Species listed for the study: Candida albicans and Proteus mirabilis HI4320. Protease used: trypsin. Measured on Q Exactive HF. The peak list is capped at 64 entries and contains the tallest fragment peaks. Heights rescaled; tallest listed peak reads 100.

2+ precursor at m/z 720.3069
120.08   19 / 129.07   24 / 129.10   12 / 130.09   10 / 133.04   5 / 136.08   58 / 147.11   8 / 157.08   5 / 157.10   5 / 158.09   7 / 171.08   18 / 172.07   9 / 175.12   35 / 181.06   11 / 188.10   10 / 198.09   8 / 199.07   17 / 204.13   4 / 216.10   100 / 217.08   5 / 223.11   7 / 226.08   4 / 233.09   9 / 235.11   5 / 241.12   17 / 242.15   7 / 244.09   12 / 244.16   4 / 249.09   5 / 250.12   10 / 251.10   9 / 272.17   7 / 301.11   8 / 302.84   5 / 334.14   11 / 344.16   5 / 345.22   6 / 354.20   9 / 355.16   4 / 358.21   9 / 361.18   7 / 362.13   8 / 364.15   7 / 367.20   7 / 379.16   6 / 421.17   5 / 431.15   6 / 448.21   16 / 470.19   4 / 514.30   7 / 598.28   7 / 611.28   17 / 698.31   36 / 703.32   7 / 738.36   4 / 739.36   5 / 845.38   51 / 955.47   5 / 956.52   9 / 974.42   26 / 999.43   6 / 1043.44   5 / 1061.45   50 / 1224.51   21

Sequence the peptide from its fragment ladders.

Charge 2+ and m/z 720.3069 put the neutral mass of the precursor at 1438.599 Da.

The y series goes from the C-terminus, and its starting value is water plus a proton (19.018):
y1 175.12: +156.10 = R
y? 361.18: +186.06 = a gap, perhaps W, or A + D, or E + G
y? 448.21: +87.03 = S
y? 611.28: +163.07 = Y
y? 698.31: +87.03 = S
y? 845.38: +147.07 = F
y? 974.42: +129.04 = E
y? 1061.45: +87.03 = S
y? 1224.51: +163.06 = Y
MH+ minus the last y ion: 215.10 = a gap, perhaps N + T, or Q + S

b ladder (N-terminus first), start = proton (1.007):
b2 216.10: +215.09 = a gap, perhaps N + T, or Q + S
b3 379.16: +163.06 = Y

From these steps alone: {215.09}YSEFSYS{186.06}R.

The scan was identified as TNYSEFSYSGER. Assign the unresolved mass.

The gap of 215.09 is TN, calculated 215.091.
The gap of 186.06 is GE, calculated 186.064.
Total: 1438.600 Da calculated, 1438.599 Da from the precursor.

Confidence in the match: high, 99%
Fragment matches: [(216.10, "b2"), (136.08, "imm(Y)"), (845.38, "y7"), (1061.45, "y9"), (698.31, "y6"), (175.12, "y1"), (974.42, "y8"), (1224.51, "y10"), (120.08, "imm(F)"), (611.28, "y5"), (199.07, "b2-NH3"), (448.21, "y4"), (188.10, "a2"), (233.09, "YS-H2O internal"), (251.10, "YS internal"), (198.09, "b2-H2O"), (362.13, "b3-NH3"), (364.15, "SEF internal"), (361.18, "y3"), (223.11, "YS-CO internal"), (158.09, "y1-NH3"), (379.16, "b3"), (344.16, "y3-NH3"), (217.08, "SE internal"), (1043.44, "y9-H2O"), (235.11, "FS internal")]